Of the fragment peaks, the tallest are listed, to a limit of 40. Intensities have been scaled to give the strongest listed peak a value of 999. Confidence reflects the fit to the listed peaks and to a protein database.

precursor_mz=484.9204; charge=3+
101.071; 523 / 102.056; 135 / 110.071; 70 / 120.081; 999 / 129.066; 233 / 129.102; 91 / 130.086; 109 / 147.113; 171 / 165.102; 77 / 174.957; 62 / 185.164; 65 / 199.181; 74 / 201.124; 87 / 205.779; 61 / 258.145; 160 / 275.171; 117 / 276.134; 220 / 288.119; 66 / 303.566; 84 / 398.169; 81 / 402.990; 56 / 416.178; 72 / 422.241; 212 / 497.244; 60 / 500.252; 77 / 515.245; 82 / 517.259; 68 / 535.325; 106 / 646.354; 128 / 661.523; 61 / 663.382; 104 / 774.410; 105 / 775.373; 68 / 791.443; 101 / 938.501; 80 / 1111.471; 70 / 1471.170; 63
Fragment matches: 120.081 imm(F) | 101.071 a2 | 129.066 b2 | 276.134 internal FQ | 422.241 y3 | 147.113 y1 | 258.145 y2-NH3 | 102.056 imm(E) | 646.354 y5-NH3 | 275.171 y2 | 130.086 y1-NH3 | 535.325 y4 | 774.410 y6-NH3 | 663.382 y5 | 791.443 y6 | 129.102 y1-H2O | 515.245 b6 | 398.169 b5-H2O | 938.501 y7 | 416.178 b5 | 288.119 internal AES
Sequence: GAESAVFQQLFQK, probability 99%
Modified residues: none
Monoisotopic mass: 1451.7409 Da
Error: -1.0 ppm
Bond coverage: 9 of 12
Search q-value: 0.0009
Protein: Villin-1 (VIL1, Q3SZP7)
Residues: 336-348
Measured neutral mass: 1451.739 Da
Cleavage: one end was not made by the enzyme
Order taken from the database: G1-A2, E3-A5

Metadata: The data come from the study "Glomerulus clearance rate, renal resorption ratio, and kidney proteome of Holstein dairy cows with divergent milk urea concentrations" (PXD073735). Species of origin: Bos taurus. Experimental condition: strain: German Holstein; material: kidney cortex and medulla; medium: total mixed ration, 15% crude protein. The digesting enzyme was trypsin. MS used: Q Exactive HF.